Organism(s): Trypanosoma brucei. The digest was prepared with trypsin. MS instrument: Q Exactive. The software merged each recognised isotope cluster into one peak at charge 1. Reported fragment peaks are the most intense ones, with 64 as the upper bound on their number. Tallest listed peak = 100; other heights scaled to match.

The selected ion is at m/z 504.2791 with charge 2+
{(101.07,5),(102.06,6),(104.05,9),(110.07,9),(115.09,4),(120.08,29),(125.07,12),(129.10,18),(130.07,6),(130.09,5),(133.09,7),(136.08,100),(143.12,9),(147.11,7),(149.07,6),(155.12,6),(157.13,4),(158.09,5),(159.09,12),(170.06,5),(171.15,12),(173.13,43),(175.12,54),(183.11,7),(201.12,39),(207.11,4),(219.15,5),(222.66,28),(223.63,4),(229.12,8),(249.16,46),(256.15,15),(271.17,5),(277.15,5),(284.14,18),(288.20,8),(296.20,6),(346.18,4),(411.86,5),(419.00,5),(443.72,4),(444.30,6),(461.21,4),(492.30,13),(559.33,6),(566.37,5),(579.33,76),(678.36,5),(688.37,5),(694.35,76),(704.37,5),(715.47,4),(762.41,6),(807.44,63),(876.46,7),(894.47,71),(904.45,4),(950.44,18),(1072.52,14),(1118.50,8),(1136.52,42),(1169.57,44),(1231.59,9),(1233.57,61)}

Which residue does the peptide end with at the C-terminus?
R (arginine).

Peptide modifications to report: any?
None.

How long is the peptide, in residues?
The peptide has 9 residues.

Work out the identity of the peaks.
Imm-F: 120.08
y1-NH3: 158.09
a2: 173.13
y1: 175.12
b2-H2O: 183.11
b2: 201.12
int(LD): 229.12
y2-NH3: 271.17
y2: 288.20
b3-H2O: 296.20
y4: 492.30
y5: 579.33
y6: 694.35
y7: 807.44
y8-H2O: 876.46
y8: 894.47

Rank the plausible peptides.
LSLDSGFIR
How sure: very strong
Competing matches: nothing close

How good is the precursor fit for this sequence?
Taking 504.2796 as the calculated m/z, the error equals -1.1 ppm.

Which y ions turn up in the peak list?
y1, y2, y4, y5, y6, y7 and y8.

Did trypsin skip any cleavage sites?
Count: 0.